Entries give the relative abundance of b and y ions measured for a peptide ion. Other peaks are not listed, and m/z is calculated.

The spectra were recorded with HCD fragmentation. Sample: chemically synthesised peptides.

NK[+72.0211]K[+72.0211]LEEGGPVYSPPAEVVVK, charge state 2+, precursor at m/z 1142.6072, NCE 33
147.113[162] (y1)
315.166[622] (b2)
345.250[118] (y3)
515.282[872] (b3)
628.366[194] (b4)
757.409[199] (b5)
838.503[1000] (y8)
925.535[472] (y9)
1088.599[302] (y10)
1284.720[250] (y12)
1341.741[112] (y13)
1398.763[265] (y14)
1527.805[175] (y15)

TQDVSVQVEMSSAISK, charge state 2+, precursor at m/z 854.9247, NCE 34
147.113[399] (y1)
234.145[135] (y2)
347.229[457] (y3)
444.209[156] (b4)
630.309[137] (b6)
857.436[257] (b8)
951.482[848] (y9)
1178.609[1000] (y11)
1364.709[200] (y13)

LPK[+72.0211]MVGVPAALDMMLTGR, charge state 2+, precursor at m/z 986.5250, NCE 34
175.119[52] (y1)
211.144[102] (b2)
232.140[17] (y2)
333.188[31] (y3)
411.260[455] (b3)
446.272[24] (y4)
542.301[131] (b4)
577.313[20] (y5)
641.369[45] (b5)
698.391[54] (b6)
708.353[248] (y6)
797.459[27] (b7)
823.380[37] (y7)
936.464[21] (y8)
1007.501[36] (y9)
1078.538[38] (y10)
1175.591[1000] (y11)
1274.660[66] (y12)
1331.681[406] (y13)
1430.749[218] (y14)
1561.790[135] (y15)
1761.906[34] (y16)

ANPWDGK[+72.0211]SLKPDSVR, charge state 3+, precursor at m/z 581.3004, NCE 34
175.119[204] (y1)
186.087[245] (b2)
283.140[20] (b3)
287.153[65] (y5++)
351.201[80] (y6++)
361.219[274] (y3)
407.743[18] (y7++)
451.259[16] (y8++)
476.246[38] (y4)
551.317[28] (y9++)
573.299[1000] (y5)
579.828[311] (y10++)
637.341[636] (y11++)
701.394[235] (y6)
730.381[622] (y12++)
778.907[539] (y13++)
814.478[138] (y7)
901.510[340] (y8)
1101.626[41] (y9)
1158.648[145] (y10)
1273.675[165] (y11)
1459.754[31] (y12)